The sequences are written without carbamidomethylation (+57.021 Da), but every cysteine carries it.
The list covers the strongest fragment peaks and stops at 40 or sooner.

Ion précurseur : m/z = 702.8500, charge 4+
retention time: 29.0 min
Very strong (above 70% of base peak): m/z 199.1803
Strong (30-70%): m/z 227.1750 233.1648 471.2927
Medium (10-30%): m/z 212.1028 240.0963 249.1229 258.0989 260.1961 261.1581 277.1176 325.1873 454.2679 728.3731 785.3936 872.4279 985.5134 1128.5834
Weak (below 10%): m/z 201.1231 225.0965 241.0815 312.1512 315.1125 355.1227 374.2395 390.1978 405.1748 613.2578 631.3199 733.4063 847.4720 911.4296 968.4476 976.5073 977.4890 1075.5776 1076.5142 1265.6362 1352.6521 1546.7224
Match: IIIFEQENFQGHSHE[+14.0157]LSGPCPNLK
Assignment confidence: very likely
Modifications: methylation on E15
Chemical formula: C125H190N34O38S
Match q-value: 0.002
Protein match: Beta-crystallin B2 (Crybb2, P62696)
Organism: Mus musculus
Precursor neutral mass: 2807.371 Da
Stretches of unproven order: I3-E7, F9-Q10, G11-H12, L23-K24
Fragment matches: 199.18 -> a2; 227.18 -> b2; 471.29 -> y4; 233.16 -> internal IF-CO; 872.43 -> y8; 212.10 -> internal PN; 785.39 -> y7; 249.12 -> internal FE-CO; 985.51 -> y9; 261.16 -> internal IF; 277.12 -> internal FE; 728.37 -> y6; 1128.58 -> y10; 325.19 -> internal PNL; 454.27 -> y4-NH3; 260.20 -> y2; 1352.65 -> y12; 1265.64 -> y11; 405.17 -> internal FEQ; 631.32 -> y5; 225.10 -> internal HS; 315.11 -> internal GPC; 1546.72 -> y14; 374.24 -> y3; 201.12 -> internal LS; 911.43 -> y16++; 968.45 -> y17++

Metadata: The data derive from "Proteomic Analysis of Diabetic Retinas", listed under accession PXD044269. Material from Mus musculus was analysed. Sample conditions: strain: C57BL/6J; material: retina; extract: global proteome (no glycan enrichment). For digestion, trypsin was used. Fragment spectra were generated by HCD and measured on LTQ Orbitrap Velos.